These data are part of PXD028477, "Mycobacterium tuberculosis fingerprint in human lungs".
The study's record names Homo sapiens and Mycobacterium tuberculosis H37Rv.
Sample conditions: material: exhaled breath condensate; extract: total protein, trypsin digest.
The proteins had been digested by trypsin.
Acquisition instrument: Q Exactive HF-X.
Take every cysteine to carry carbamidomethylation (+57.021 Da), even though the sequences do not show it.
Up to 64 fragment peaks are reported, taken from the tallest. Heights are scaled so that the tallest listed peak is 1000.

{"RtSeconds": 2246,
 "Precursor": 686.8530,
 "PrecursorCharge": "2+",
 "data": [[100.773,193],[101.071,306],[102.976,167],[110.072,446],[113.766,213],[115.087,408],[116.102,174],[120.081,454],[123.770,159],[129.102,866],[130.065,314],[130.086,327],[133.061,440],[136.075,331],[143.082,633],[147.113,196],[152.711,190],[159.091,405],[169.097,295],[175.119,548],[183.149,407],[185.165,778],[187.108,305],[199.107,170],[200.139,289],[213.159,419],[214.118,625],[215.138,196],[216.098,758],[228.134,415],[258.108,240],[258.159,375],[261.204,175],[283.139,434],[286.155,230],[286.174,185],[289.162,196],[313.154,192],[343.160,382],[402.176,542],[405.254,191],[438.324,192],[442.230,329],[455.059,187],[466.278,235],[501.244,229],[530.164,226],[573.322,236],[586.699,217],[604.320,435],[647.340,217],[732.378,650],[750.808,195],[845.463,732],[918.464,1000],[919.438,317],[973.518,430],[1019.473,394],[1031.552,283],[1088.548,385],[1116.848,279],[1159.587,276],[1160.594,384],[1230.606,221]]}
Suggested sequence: AAAADQLQTWAAR
Estimated confidence: high
Cleavages seen: 8 of 12
Protein match: Signal recognition particle receptor FtsY (ftsY, P9WGD9)
Position in protein: 264-276
Species: Mycobacterium tuberculosis
Neutral mass: 1371.691 Da
Stretches of unproven order: T9-A12
Explained peaks:
101.071,imm. Q
115.087,a2
143.082,b2
159.091,imm. W
175.119,y1
214.118,b3
258.108,internal AAD
604.320,y5
732.378,y6
845.463,y7
973.518,y8
1088.548,y9
1159.587,y10
1160.594,y10 iso1